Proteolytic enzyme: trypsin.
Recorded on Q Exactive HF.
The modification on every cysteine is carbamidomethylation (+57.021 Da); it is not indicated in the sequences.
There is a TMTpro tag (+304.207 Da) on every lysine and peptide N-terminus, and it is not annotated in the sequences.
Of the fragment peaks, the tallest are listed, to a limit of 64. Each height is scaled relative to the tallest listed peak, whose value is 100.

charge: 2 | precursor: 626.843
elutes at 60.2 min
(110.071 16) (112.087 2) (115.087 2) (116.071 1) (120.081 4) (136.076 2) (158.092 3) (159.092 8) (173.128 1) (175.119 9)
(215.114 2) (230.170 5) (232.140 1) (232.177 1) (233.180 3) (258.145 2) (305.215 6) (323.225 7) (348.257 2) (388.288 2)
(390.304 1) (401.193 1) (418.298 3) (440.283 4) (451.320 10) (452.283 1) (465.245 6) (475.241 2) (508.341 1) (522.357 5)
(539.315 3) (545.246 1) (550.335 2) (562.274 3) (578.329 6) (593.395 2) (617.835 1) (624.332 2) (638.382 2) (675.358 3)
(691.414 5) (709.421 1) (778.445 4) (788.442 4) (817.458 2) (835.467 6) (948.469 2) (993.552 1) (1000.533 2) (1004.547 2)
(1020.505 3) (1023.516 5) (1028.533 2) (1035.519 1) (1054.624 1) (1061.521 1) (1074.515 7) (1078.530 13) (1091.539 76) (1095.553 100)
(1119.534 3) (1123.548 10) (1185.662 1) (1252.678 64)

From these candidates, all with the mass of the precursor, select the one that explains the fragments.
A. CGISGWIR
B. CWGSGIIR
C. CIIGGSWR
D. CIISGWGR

D
b and y ions that find a matching peak: 3 for A, 3 for B, 7 for C and 11 for D.

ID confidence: 99%
Annotated peaks:
immonium R-17: 112.087
y1-17: 158.092
immonium W: 159.092
y1: 175.119
y2-17: 215.114
y2: 232.140
tag ion: 305.215
y3-17: 401.193
b1: 465.245
y4: 475.241
y5-17: 545.246
a2: 550.335
y5: 562.274
b2: 578.329
p-18^2: 617.835
y6: 675.358
b3: 691.414
b4: 778.445
y7: 788.442
b5-18: 817.458
b5: 835.467
p: 1252.678